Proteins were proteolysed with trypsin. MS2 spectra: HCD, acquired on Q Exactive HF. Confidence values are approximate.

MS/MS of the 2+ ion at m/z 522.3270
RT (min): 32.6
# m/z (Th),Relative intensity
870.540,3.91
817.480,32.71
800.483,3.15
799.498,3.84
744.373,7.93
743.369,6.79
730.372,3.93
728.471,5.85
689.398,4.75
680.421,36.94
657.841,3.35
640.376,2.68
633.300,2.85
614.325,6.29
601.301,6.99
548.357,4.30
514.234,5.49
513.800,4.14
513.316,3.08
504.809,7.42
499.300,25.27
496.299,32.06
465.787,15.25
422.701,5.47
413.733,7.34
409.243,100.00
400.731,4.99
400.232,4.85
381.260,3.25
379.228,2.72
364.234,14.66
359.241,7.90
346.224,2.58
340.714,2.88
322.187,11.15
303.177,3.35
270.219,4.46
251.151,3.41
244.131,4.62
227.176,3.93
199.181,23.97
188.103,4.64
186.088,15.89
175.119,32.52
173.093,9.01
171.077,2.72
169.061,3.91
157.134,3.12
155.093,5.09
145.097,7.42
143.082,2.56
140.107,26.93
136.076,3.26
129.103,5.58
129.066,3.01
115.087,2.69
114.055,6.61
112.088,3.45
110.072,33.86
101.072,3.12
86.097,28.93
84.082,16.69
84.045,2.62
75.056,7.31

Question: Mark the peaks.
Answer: 175.119 is y1 +R, 359.241 is y2 +K(+56.03), 496.299 is y3 +H, 680.421 is y4 +K(+56.03), 340.714 is y4^2, 817.480 is y5 +H, 409.243 is y5^2, 465.787 is y6^2 +I, 227.176 is b2 +LI, 364.234 is b3 +H, 548.357 is b4 +K(+56.03), 400.731 is y5-NH3^2, 346.224 is b3-H2O, 199.181 is a2, 251.151 is internal IH, 322.187 is internal HK(+56.03), 86.097 is Imm-L/I, 110.072 is Imm-H, 112.088 is Imm-R-NH3

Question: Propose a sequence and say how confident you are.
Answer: LIHK(+56.03)HK(+56.03)R, probability 0.90